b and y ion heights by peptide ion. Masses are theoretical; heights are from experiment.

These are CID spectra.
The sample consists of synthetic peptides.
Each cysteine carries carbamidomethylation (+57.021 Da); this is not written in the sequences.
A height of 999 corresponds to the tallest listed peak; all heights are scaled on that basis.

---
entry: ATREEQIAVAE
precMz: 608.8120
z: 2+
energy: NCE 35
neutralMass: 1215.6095
mass: [219.098,318.166,329.193,389.203,414.714,450.233,458.236,499.767,502.287,535.285,587.278,630.346,715.337,828.421,888.431,899.458,998.527,1069.564]
height: [310,80,20,100,10,200,20,949,50,999,20,20,50,250,10,320,959,80]
assignment: ["y2","y3","b3","y4","b7++","b8++","b4","b9++","y5","b10++","b5","y6","b6","b7","y8","b8","b9","b10"]

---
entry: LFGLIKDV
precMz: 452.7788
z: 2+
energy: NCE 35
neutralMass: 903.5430
mass: [233.113,261.160,318.181,361.208,394.239,396.237,431.265,474.292,544.349,587.376,644.398,672.444,787.471,791.466]
height: [509,310,80,100,50,30,120,240,70,40,999,40,60,60]
assignment: ["y2","b2","b3","y3","b7++","y7++","b4","y4","b5","y5","y6","b6","b7","y7"]

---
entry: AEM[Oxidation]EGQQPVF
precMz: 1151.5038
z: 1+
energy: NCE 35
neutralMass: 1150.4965
mass: [348.122,362.207,477.165,490.266,534.186,662.245,675.346,790.304,804.389,887.356,951.424,986.425]
height: [10,10,30,70,30,140,30,999,50,40,150,759]
assignment: ["b3","y3","b4","y4","b5","b6","y6","b7","y7","b8","y8","b9"]

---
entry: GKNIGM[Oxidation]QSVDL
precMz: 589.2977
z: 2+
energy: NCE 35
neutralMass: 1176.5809
mass: [186.124,247.129,300.167,346.197,373.187,413.251,416.703,433.229,466.237,470.272,523.750,560.787,561.288,617.308,708.323,745.366,765.345,832.398,878.429,931.467,992.472,1046.494]
height: [20,310,20,30,30,140,20,80,110,70,999,50,350,140,50,150,160,90,40,839,60,40]
assignment: ["b2","y2","b3","y3","b7++","b4","b8++","y4","b9++","b5","b10++","y10++","y5","b6","y6","b7","y7","b8","y8","b9","y9","b10"]

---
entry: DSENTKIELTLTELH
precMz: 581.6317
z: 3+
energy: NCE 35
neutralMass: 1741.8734
mass: [203.066,269.161,306.671,332.109,357.195,394.693,398.203,413.737,446.152,459.214,478.258,499.251,515.756,534.800,547.199,566.280,598.848,612.335,622.822,649.372,673.346,675.294,706.393,713.383,737.867,770.914,788.378,794.409,814.430,826.467,917.421,955.509,1030.505,1131.553]
height: [20,80,20,20,70,30,170,100,30,150,20,999,230,70,130,270,40,420,260,60,360,100,150,320,80,170,80,50,10,100,140,20,90,40]
assignment: ["b2","y2","y5++","b3","y6++","b7++","y3","y7++","b4","b8++","y8++","y4","b9++","y9++","b5","b10++","y10++","y5","b11++","y11++","b12++","b6","y12++","y6","b13++","y13++","b7","b14++","y14++","y7","b8","y8","b9","b10"]

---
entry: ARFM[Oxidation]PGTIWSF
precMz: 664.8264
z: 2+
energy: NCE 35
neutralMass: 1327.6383
mass: [228.146,253.118,439.198,445.731,522.249,538.771,552.282,582.287,653.329,676.324,777.371,807.404,890.455,1076.535,1101.507,1163.567]
height: [20,210,330,30,689,350,100,999,20,30,200,579,789,400,20,30]
assignment: ["b2","y2","y3","b8++","b4","b9++","y4","b10++","y5","b6","b7","y7","b8","b9","y9","b10"]

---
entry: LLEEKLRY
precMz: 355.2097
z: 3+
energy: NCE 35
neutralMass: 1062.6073
mass: [182.081,226.137,227.175,290.184,338.182,419.227,451.266,475.769]
height: [30,20,120,20,30,370,60,999]
assignment: ["y1","y3++","b2","y4++","y2","y6++","y3","y7++"]

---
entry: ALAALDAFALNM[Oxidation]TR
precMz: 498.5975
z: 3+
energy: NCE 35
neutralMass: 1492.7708
mass: [175.119,185.128,256.166,276.167,325.668,327.203,361.187,423.202,434.721,440.287,470.239,527.753,537.245,555.314,584.295,619.814,626.351,650.329,655.332,721.366,773.419,844.456,957.540]
height: [51,253,63,25,51,51,38,101,51,51,215,25,190,25,89,114,76,89,999,51,164,164,13]
assignment: ["y1","b2","b3","y2","y5++","b4","y6++","y3","y7++","b5","y8++","y9++","y4","b6","y10++","y11++","b7","y5","y12++","y6","b8","b9","b10"]

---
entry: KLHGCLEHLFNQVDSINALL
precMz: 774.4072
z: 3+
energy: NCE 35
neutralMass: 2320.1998
mass: [709.381,739.372,788.906,846.420,889.936,946.478,1003.499,1039.018,1040.518,1086.579,1095.560,1097.060]
height: [43,29,58,58,43,159,116,999,188,14,159,29]
assignment: ["b6","b12++","b13++","b14++","b15++","b16++","b17++","b18++","y18++","y10","b19++","y19++"]

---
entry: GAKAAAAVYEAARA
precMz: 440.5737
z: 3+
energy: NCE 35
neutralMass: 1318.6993
mass: [246.156,257.161,259.140,317.193,320.692,328.198,340.672,388.230,390.206,399.235,402.224,425.725,466.745,470.272,502.264,517.273,537.783,541.309,596.328,615.833,640.378,680.336,803.441]
height: [86,57,86,457,228,57,999,770,86,29,457,171,742,57,685,571,114,285,29,285,885,257,114]
assignment: ["y2","b3","y5++","y3","b8++","b4","y6++","y4","y7++","b5","b9++","y8++","b10++","b6","b11++","y5","b12++","b7","y12++","b13++","b8","y6","b9"]

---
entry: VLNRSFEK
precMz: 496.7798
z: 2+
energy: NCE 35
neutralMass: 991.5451
mass: [147.113,213.160,276.155,390.704,423.224,423.727,447.246,483.304,510.256,570.336,666.357,717.404,780.400,846.447,893.484]
height: [70,90,60,150,60,10,370,80,50,80,40,330,450,999,70]
assignment: ["y1","b2","y2","y6++","y3","b7++","y7++","b4","y4","b5","y5","b6","y6","b7","y7"]

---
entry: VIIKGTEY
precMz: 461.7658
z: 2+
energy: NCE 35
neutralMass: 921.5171
mass: [182.081,213.160,326.244,371.229,412.171,454.339,469.193,597.288,612.408,710.372,741.451,823.456]
height: [150,310,50,20,10,20,20,90,20,999,310,30]
assignment: ["y1","b2","b3","b7++","y3","b4","y4","y5","b6","y6","b7","y7"]

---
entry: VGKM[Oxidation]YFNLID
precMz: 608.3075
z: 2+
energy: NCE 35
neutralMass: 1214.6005
mass: [247.129,285.192,360.213,428.705,432.228,474.256,485.247,530.263,541.789,558.773,595.291,621.324,742.359,784.388,856.402,969.486,1116.539]
height: [110,30,20,20,30,60,509,20,999,20,80,20,160,30,90,310,20]
assignment: ["y2","b3","y3","b7++","b4","y4","b8++","y8++","b9++","y9++","b5","y5","b6","y6","b7","b8","y9"]